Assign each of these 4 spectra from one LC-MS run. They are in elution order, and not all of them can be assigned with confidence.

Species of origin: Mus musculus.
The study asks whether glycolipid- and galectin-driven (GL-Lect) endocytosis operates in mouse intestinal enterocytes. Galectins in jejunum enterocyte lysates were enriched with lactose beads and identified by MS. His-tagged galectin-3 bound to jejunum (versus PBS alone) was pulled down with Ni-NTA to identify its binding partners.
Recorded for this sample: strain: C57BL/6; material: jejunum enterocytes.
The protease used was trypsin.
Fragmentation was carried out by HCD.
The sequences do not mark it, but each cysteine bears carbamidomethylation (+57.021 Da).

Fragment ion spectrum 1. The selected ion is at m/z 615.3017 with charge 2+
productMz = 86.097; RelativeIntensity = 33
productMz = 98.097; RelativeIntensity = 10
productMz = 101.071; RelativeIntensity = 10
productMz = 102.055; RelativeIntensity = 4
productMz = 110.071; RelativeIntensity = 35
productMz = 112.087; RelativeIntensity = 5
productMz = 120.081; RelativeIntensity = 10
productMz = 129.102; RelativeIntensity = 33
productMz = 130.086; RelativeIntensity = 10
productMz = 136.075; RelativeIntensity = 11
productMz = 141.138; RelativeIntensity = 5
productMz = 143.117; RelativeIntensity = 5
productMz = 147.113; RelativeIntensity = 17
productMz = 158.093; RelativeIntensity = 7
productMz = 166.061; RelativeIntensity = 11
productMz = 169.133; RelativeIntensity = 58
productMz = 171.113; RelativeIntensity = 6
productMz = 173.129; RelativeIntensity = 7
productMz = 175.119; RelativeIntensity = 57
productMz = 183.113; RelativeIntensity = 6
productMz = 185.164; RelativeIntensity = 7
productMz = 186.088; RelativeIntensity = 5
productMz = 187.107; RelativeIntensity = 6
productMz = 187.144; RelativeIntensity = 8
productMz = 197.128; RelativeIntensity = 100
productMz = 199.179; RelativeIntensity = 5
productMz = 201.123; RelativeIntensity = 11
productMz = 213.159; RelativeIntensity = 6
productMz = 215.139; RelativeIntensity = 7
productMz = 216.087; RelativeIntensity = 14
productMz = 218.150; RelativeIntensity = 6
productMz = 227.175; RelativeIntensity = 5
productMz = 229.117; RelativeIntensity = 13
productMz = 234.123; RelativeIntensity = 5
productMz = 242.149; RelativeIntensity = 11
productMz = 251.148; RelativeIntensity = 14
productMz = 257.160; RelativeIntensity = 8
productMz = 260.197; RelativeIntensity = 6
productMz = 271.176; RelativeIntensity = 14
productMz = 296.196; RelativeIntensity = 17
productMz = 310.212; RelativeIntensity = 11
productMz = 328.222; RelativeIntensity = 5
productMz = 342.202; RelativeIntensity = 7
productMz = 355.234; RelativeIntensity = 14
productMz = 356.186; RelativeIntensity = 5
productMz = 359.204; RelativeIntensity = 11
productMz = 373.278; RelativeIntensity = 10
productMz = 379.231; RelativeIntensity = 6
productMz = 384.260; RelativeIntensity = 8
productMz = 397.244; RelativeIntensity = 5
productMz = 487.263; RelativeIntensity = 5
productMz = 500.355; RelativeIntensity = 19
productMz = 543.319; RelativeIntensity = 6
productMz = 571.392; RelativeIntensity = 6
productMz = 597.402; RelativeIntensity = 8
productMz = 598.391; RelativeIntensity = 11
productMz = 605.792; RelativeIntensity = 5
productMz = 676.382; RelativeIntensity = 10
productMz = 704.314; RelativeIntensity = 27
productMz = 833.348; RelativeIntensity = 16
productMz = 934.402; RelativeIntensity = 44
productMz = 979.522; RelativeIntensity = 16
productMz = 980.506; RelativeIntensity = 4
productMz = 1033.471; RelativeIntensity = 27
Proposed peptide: [+26.0157]-VAVTEGCQPSR
Probability: 85%
Next best: none
Cleavages seen: 7 of 10
Observed mass: 1228.589 Da
Order not fixed by the main ion series: V1-A2, G6-C7, P9-S10
Matched peaks: a1 at 98.097; immonium Q at 101.071; immonium E at 102.055; immonium R-NH3 at 112.087; int(AV-CO) at 143.117; y1-NH3 at 158.093; a2 at 169.133; int(AV) at 171.113; int(VT-CO) at 173.129; y1 at 175.119; int(VT-H2O) at 183.113; b2 at 197.128; int(VT) at 201.123; b3 at 296.196; y3 at 359.204; b4-H2O at 379.231; b4 at 397.244; y4 at 487.263; y6 at 704.314; y7 at 833.348; y8 at 934.402; y9 at 1033.471

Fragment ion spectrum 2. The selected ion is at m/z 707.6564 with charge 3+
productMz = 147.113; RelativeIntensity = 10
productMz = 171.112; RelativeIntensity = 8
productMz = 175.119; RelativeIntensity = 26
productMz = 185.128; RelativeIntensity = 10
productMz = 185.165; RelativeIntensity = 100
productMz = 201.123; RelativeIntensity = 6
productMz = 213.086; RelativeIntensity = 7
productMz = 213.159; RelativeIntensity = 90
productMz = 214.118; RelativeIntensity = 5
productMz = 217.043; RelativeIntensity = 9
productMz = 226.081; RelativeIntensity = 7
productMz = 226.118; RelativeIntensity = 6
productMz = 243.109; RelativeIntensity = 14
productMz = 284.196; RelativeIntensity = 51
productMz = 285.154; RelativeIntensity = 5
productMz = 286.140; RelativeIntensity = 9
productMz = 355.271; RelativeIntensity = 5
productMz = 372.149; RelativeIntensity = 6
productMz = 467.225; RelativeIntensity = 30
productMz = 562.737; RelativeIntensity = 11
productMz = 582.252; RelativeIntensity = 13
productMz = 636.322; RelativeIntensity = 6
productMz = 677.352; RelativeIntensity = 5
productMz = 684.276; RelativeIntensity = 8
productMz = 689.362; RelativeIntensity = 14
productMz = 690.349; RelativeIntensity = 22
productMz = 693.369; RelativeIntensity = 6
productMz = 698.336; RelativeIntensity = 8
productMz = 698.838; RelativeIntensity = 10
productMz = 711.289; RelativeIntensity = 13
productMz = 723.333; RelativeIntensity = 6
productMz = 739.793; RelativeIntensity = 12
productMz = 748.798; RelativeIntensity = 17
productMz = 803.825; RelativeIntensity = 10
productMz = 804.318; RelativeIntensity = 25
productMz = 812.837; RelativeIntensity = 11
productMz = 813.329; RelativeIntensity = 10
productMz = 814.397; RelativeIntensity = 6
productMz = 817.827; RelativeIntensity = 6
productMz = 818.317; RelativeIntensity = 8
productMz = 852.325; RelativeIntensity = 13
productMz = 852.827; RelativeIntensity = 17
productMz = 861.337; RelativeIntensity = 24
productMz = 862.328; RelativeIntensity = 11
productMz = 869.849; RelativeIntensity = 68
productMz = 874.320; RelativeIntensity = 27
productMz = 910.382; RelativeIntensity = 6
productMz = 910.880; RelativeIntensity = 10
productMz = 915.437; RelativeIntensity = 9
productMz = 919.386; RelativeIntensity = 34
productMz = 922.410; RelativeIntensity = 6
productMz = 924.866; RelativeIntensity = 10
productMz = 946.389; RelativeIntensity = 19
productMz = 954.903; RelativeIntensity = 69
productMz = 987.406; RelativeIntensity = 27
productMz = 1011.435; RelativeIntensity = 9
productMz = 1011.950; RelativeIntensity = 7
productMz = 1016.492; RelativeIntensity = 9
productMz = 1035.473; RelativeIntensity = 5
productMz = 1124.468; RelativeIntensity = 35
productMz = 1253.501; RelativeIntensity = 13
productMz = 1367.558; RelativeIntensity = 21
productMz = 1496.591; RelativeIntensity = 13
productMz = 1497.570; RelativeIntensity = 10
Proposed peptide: VLAVNQENEHLM[+31.9898]EDYER
Probability: 90%
Next best: none
Formula: C88H137N25O34S
Cleavages seen: 15 of 16
Observed mass: 2119.947 Da
Order not fixed by the main ion series: Y15-E16
Matched peaks: int(AV) at 171.112; y1 at 175.119; int(LA) at 185.128; a2 at 185.165; b2 at 213.159; int(VN) at 214.118; int(NQ) at 243.109; b3 at 284.196; int(AVN) at 285.154; int(NQE) at 372.149; y3 at 467.225; y8++ at 562.737; y4 at 582.252; y10++ at 684.276; y5 at 711.289; y11-H2O++ at 739.793; y11++ at 748.798; y12-H2O++ at 803.825; y12-NH3++ at 804.318; y12++ at 812.837; y13-NH3++ at 861.337; y13++ at 869.849; y6 at 874.320; y14-H2O++ at 910.382; y14-NH3++ at 910.880; y14++ at 919.386; y15-NH3++ at 946.389; y15++ at 954.903; y7 at 987.406; y16++ at 1011.435; y8 at 1124.468; y9 at 1253.501; y10 at 1367.558; y11 at 1496.591

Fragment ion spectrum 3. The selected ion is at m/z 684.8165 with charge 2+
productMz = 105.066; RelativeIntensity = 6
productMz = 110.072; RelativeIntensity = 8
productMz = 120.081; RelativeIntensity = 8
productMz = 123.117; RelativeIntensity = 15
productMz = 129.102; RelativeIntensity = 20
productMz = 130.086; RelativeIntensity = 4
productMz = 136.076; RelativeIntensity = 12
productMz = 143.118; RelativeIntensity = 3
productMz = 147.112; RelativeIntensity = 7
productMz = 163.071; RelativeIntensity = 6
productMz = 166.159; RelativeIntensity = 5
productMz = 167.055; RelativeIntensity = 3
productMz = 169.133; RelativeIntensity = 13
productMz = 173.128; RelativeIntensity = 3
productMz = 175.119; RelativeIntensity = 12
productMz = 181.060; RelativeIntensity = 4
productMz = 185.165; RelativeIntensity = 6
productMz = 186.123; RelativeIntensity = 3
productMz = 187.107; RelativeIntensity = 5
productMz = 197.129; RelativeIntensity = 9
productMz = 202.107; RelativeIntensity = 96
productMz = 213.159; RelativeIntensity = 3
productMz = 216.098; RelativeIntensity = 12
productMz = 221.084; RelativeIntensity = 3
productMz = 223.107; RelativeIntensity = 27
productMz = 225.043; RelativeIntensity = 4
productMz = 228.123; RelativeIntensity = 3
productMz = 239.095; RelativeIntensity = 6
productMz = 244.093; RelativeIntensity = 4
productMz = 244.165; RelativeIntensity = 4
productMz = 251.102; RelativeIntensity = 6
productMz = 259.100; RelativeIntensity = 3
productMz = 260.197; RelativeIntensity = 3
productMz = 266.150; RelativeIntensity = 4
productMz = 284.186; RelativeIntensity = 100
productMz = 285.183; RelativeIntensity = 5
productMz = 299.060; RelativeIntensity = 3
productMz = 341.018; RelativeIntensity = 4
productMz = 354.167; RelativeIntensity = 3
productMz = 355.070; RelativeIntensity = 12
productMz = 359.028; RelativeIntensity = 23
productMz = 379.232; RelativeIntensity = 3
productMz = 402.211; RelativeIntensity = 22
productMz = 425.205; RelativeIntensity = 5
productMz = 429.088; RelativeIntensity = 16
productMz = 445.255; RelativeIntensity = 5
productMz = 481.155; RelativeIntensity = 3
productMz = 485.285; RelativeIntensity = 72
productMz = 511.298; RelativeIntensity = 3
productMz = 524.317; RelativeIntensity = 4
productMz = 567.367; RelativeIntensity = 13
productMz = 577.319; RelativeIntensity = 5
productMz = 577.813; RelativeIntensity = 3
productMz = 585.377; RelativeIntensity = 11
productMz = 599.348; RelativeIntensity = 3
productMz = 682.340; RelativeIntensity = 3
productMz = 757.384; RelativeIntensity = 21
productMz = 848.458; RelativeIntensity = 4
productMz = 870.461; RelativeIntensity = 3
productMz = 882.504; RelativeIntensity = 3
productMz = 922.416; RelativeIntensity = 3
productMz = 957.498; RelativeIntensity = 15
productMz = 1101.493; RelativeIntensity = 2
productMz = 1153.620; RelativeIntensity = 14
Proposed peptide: SYDDLKAELGNSG
Probability: 45%
Next best: none
Observed mass: 1367.618 Da
Matched peaks: immonium Y at 136.076; y2 at 163.071; a2 at 223.107; b2 at 251.102; y3-H2O at 259.100; b4 at 481.155; y8-H2O at 757.384; y9-H2O at 870.461; b8 at 922.416; y11-NH3 at 1101.493

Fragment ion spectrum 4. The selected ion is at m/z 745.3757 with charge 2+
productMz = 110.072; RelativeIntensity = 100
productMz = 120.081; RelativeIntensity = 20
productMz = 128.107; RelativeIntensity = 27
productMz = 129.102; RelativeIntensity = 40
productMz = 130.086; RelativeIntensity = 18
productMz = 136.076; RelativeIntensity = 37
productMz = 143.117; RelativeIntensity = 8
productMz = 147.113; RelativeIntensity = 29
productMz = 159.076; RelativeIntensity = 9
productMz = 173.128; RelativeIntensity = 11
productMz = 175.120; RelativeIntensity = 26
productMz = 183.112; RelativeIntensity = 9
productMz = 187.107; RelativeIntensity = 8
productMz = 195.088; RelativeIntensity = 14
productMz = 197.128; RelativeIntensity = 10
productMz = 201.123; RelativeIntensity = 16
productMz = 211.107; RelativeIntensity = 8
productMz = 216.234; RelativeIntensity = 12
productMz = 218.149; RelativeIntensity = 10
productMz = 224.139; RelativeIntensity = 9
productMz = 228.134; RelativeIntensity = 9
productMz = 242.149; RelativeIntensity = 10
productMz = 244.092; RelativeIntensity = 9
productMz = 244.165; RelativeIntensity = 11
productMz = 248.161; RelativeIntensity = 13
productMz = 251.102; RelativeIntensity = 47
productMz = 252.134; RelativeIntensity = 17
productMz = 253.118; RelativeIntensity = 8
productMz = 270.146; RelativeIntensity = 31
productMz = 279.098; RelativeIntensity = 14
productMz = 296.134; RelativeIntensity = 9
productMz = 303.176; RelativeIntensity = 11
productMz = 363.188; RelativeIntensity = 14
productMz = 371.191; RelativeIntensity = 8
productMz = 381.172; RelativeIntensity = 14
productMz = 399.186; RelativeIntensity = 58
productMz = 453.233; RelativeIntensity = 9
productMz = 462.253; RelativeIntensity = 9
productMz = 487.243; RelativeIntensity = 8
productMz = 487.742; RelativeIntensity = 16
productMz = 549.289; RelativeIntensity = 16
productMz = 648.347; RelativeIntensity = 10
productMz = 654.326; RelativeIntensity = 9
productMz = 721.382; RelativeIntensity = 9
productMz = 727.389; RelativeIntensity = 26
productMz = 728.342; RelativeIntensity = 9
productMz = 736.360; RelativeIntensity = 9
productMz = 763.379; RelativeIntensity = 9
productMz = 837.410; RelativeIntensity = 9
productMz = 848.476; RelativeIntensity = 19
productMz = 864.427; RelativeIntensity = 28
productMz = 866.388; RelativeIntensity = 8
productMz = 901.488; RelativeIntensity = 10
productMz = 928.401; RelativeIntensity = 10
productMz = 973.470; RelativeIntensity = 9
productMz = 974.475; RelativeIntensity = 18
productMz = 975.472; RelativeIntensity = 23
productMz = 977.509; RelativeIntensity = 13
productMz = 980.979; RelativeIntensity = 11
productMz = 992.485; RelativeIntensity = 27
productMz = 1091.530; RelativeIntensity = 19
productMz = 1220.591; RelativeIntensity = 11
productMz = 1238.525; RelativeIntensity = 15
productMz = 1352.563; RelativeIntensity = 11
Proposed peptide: [+42.0106]-INEVQTDVSVDTK
Probability: 80%
Next best: none
Observed mass: 1488.737 Da
Matched peaks: a1 at 128.107; y1-H2O at 129.102; y1-NH3 at 130.086; y1 at 147.113; a2 at 242.149; y2 at 248.161; b2-H2O at 252.134; b2-NH3 at 253.118; b2 at 270.146; y3 at 363.188; a3 at 371.191; b3-H2O at 381.172; b3 at 399.186; y4 at 462.253; y9-H2O++ at 487.742; y5 at 549.289; y6 at 648.347; precursor-H2O++ at 736.360; y7 at 763.379; y8 at 864.427; y9-H2O at 974.475; y9-NH3 at 975.472; y9 at 992.485; y11 at 1220.591